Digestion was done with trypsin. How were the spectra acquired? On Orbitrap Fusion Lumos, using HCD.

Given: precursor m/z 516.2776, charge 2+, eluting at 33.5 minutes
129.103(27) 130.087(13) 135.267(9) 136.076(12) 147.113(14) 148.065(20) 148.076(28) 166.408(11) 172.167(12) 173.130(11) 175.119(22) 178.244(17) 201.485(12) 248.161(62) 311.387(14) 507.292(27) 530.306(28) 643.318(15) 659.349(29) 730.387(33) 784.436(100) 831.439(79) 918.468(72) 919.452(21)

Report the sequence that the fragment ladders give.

In neutral form, the 2+ precursor at m/z 516.2776 has a mass of 1030.541 Da.

y series, reading in from the C-terminus, initial value water plus a proton (19.018):
y1 175.119: +156.101 = R
y 530.306: +355.187 = an unassigned stretch
y 659.349: +129.043 = E
y 730.387: +71.038 = A
y 831.439: +101.052 = T
y 918.468: +87.029 = S
How far from the last y ion to MH+? 113.08 = L/I

From these steps alone: LSTAE[gap 355.187]R. Read L as L or I.

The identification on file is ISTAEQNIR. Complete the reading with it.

355.187 = QNI (calculated 355.186)
Its calculated mass is 1030.541 Da, and the precursor gives 1030.541.

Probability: 0.99
Peak identities: 175.119 y1 | 530.306 y4 | 659.349 y5 | 730.387 y6 | 831.439 y7 | 918.468 y8 | 173.130 a2